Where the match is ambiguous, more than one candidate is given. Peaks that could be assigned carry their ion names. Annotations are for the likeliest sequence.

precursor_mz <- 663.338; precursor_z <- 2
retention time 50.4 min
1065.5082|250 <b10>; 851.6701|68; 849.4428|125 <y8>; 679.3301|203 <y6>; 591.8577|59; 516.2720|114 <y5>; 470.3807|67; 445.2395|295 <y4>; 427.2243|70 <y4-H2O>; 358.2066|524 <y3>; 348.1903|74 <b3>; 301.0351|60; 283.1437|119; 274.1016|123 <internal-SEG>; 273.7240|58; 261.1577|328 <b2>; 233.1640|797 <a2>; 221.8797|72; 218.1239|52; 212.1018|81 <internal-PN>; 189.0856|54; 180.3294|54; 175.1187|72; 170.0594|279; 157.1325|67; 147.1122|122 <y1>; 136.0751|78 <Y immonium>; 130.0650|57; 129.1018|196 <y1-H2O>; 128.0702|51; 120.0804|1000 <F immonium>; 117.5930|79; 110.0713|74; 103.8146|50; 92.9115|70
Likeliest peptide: LFSEGLYASPNK
Probability correct: 0.99
Modifications: none; Calculated monoisotopic mass: 1324.6663 Da; Explained intensity: 75%; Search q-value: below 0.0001; From protein: Uncharacterized protein (NITMOv2_1725, A0A0K2GB22); Position in protein: 28-39; Protein's organism: Nitrospira moscoviensis; Observed mass: 1324.661 Da; Order not shown by the fragments: L1-F2, G5-L6

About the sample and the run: Material from Nitrospira moscoviensis was analysed. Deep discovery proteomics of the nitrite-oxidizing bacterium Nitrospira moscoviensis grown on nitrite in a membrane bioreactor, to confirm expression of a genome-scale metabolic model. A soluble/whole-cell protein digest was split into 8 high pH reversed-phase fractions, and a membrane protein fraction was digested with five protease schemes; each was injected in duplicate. The sample: run type: fraction series; strain: M-1; genome: NZ_CP011801.1; material: cells; medium: NOB mineral salts medium with nitrite; setting: membrane bioreactor, steady state; extract: soluble protein fraction, high pH reversed-phase fractionated; fraction: high pH fraction 8. Enzymatic digestion was performed using trypsin. Instrument = Q Exactive.